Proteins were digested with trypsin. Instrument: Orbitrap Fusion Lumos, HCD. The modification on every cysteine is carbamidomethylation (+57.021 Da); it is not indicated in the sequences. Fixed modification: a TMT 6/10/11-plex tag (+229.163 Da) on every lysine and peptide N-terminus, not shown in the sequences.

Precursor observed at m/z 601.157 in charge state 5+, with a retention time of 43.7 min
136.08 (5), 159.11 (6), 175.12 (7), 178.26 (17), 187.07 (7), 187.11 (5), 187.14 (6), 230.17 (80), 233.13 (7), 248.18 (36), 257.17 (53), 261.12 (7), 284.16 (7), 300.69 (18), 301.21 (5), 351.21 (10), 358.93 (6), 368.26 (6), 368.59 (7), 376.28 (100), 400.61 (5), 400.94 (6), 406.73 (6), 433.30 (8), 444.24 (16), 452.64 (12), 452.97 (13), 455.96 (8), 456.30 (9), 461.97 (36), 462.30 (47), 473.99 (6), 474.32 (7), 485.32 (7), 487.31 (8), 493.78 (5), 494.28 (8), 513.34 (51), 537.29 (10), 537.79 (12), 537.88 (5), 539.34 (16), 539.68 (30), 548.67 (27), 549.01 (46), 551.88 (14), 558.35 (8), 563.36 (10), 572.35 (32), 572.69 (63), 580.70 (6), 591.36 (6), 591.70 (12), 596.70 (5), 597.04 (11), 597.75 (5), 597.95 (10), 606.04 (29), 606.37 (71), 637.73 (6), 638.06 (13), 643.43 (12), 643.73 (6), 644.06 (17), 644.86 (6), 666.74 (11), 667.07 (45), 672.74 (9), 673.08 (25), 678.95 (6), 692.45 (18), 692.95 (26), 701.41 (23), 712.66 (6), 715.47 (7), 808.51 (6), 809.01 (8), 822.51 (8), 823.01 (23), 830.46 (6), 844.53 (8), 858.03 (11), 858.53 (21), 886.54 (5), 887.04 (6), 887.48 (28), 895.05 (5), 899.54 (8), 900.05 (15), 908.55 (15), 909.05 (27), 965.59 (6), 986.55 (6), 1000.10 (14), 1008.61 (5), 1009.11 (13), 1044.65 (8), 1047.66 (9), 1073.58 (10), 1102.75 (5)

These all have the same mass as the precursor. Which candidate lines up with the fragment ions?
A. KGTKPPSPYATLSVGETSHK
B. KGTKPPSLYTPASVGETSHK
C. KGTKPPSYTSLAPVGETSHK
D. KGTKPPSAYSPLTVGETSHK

Option A, KGTKPPSPYATLSVGETSHK. Count the b and y ions that match: 28 for A, 22 for B, 19 for C and 19 for D.

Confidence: firm
Identified fragments: 136.08 (immonium Y); 230.17 (whole tag); 257.17 (y2++); 300.69 (y3++); 351.21 (y4++); 368.26 (b4+++); 368.59 (b4+++ isotope); 376.28 (y1); 400.61 (b5+++); 400.94 (b5+++ isotope); 406.73 (y5-H2O++); 444.24 (y6++); 461.97 (b7+++); 462.30 (b7+++ isotope); 493.78 (y7++); 513.34 (y2); 537.29 (y8++); 537.79 (y8++ isotope); 548.67 (b9+++); 549.01 (b9+++ isotope); 551.88 (b4++); 572.35 (b10+++); 572.69 (b10+++ isotope); 597.75 (precursor-NH3^5); 597.95 (precursor-NH3^5 isotope); 606.04 (b11+++); 643.73 (b12+++); 672.74 (b13+++); 692.45 (b7++); 692.95 (b7++ isotope); 701.41 (y4); 822.51 (b9++); 830.46 (y5); 858.03 (b10++); 858.53 (b10++ isotope); 887.48 (y6); 899.54 (b11-H2O++); 900.05 (b11-H2O++ isotope); 908.55 (b11++); 909.05 (b11++ isotope); 986.55 (y7); 1000.10 (b13-NH3++); 1008.61 (b13++); 1073.58 (y8); 1102.75 (b4)